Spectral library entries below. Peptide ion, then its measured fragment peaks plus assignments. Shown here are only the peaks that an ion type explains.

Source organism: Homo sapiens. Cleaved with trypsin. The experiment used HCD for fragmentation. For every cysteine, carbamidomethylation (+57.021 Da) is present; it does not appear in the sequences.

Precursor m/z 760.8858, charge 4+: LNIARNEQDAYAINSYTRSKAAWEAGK
BEGIN PEAKS
[101.071,83] imm Q
[129.103,416] y1-H2O
[130.086,218] y1-NH3
[136.076,984] imm Y
[147.113,339] y1
[200.139,78] a2
[204.134,184] y2
[207.112,97] int(AY-CO)
[211.108,187] b2-NH3
[228.134,889] b2
[235.110,81] int(AY)
[275.171,234] y3
[527.769,350] b9 2+
[563.285,249] b10 2+
[590.293,162] y5
[684.356,210] y12 2+
[727.869,200] y13 2+
[784.896,934] y14 2+
[841.439,614] y15 2+
[841.935,741] y15 2+ isotope
[876.954,1000] y16 2+
[900.777,434] y24 3+
[938.473,500] y25 3+
[958.489,564] y17 2+
[976.491,326] y26 3+
[993.995,259] y18 2+
[1051.513,263] y19 2+
[1054.521,193] b9
[1125.570,340] b10
END PEAKS
Confidence in the match: confident, 99%

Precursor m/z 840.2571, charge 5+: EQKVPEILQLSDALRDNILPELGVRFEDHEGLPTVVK
BEGIN PEAKS
[101.071,130] imm Q
[102.055,82] a1
[110.071,87] imm H
[120.081,142] imm F
[129.102,1000] y1-H2O
[130.086,100] y1-NH3
[147.113,204] y1
[199.107,200] int(PT)
[227.102,475] int(PE)
[240.098,114] b2-H2O
[242.149,103] int(LQ)
[246.181,106] y2
[258.108,168] b2
[340.186,295] int(PEI)
[368.192,186] b3-H2O
[386.204,109] b3
[453.269,86] int(PEIL)
[467.261,764] b4-H2O
[485.271,644] b4
[543.349,220] y5
[581.325,94] b10-NH3 2+
[674.693,270] y18 3+
[713.461,154] y7
[806.440,216] b7-H2O
[807.430,81] b7-NH3
[833.440,81] y15-NH3 2+
[836.649,108] parent-H2O 5+
[836.848,350] parent-NH3 5+
[837.047,267] parent-NH3 5+ isotope
[837.248,230] parent-NH3 5+ 2nd isotope
[837.449,160] parent-NH3 5+ 3rd isotope
[841.947,110] y15 2+
[898.485,97] y16 2+
[967.015,93] b17-NH3 2+
[975.515,188] b17 2+
[979.558,109] y9
[1007.205,255] y27 3+
[1011.535,788] y18 2+
[1032.056,103] b18 2+
[1044.897,278] y28 3+
[1087.583,341] y29 3+
[1125.285,204] y30 3+
[1162.950,182] y31 3+
END PEAKS
Confidence in the match: confident, 99%

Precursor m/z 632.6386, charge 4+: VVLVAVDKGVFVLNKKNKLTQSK
BEGIN PEAKS
[101.071,147] imm Q
[120.081,351] imm F
[129.102,582] y1-H2O
[130.086,102] y1-NH3
[143.118,138] int(VA-CO)
[147.113,228] y1
[171.112,114] int(VA)
[171.149,1000] a2
[185.164,413] int(VL-CO)
[199.144,648] b2
[213.159,288] int(VL)
[244.130,63] int(DK)
[284.197,114] int(LVA)
[312.228,213] b3
[651.396,77] y11 2+
[682.740,118] y18 3+
[706.418,506] y19 3+
[739.442,331] y20 3+
[774.470,89] y13 2+
[777.137,552] y21 3+
[810.158,74] y22 3+
[818.471,81] y7
[852.512,256] y15 2+
[916.555,81] y16 2+
[946.574,63] y8
[974.071,166] y17 2+
[1023.609,98] y18 2+
[1059.125,205] y19 2+
END PEAKS
Confidence in the match: confident, 99%

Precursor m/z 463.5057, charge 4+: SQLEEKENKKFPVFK
BEGIN PEAKS
[129.102,1000] y1-H2O
[130.086,290] y1-NH3
[147.113,350] y1
[197.129,444] y3 2+
[199.072,104] b2-NH3
[216.098,370] b2
[245.655,84] y4 2+
[276.170,158] y2-H2O
[294.181,668] y2
[344.197,191] int(FPV)
[393.250,101] y3
[490.303,587] y4
[500.284,87] int(KENK)
[545.975,133] y13 3+
[559.823,84] y9-H2O 2+
[632.875,94] y10 2+
[637.372,306] y5
[688.391,88] y11-H2O 2+
[688.881,97] y11-NH3 2+
[697.401,135] y11 2+
[752.910,114] y12-H2O 2+
[761.914,118] y12 2+
[765.466,152] y6
END PEAKS
Confidence in the match: confident, 99%